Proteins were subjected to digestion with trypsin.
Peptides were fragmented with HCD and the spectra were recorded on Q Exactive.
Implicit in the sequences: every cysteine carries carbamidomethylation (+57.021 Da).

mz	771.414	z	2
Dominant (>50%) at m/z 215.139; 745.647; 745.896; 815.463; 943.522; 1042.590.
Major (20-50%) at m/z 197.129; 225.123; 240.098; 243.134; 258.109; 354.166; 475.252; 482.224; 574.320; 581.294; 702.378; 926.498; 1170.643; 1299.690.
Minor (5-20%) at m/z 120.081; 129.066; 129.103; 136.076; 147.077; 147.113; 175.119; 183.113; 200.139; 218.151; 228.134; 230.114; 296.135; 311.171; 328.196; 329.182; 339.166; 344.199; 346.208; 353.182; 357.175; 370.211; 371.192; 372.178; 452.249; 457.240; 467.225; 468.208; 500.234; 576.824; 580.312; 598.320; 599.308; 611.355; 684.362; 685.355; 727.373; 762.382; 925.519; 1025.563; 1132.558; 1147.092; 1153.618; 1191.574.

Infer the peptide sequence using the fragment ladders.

The uncharged mass of the precursor at m/z 771.414 (2+) is 1540.813 Da.

Series: y; read from: C-terminus; start: water plus a proton (19.018):
y1 147.113: +128.095 = K
y2 218.151: +71.038 = A
y3 346.208: +128.057 = Q
y4 475.252: +129.044 = E
y5 574.320: +99.068 = V
y6 702.378: +128.058 = Q
y7 815.463: +113.085 = L/I
y8 943.522: +128.059 = Q
y9 1042.590: +99.068 = V
y10 1170.643: +128.053 = Q
y11 1299.690: +129.047 = E
Last y ion to whole peptide (MH+): 242.13 = perhaps E + L/I, or K + N (order unknown)

b ions, from the N-terminus, starting at a proton (1.007):
b2 243.134: +242.127 = perhaps E + L/I, or K + N (order unknown)
b3 372.178: +129.044 = E
b4 500.234: +128.056 = Q
b5 599.308: +99.074 = V

From these steps alone: [242.127]EQVQLQVEQAK. L is written for L/I.

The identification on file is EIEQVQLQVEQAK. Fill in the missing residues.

EI accounts for the 242.127 gap (calc. 242.127).
The peptide's calculated mass is 1540.810 Da.

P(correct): 0.99
Fragment matches:
y(1): 147.113
y(2): 218.151
y(3): 346.208
y(4): 475.252
y(5): 574.320
y(6): 702.378
y(7): 815.463
y(8): 943.522
y(9): 1042.590
y(10): 1170.643
y(11): 1299.690
b(2): 243.134
b(3): 372.178
b(4): 500.234
b(5): 599.308
y(1)-H2O: 129.103
y(2)-H2O: 200.139
y(3)-H2O: 328.196
y(3)-NH3: 329.182
y(4)-H2O: 457.240
y(6)-H2O: 684.362
y(6)-NH3: 685.355
y(8)-H2O: 925.519
y(8)-NH3: 926.498
y(9)-NH3: 1025.563
y(10)-NH3: 1153.618
y(10)-H2O++: 576.824
b(2)-H2O: 225.123
b(3)-H2O: 354.166
b(4)-H2O: 482.224
b(5)-H2O: 581.294
a(2): 215.139
QV internal: 228.134
EQ-CO internal: 230.114
EQ-H2O internal: 240.098
EQ internal: 258.109
EQV-H2O internal: 339.166
IEQ-H2O internal: 353.182
EQV internal: 357.175
QLQ internal: 370.211
IEQ internal: 371.192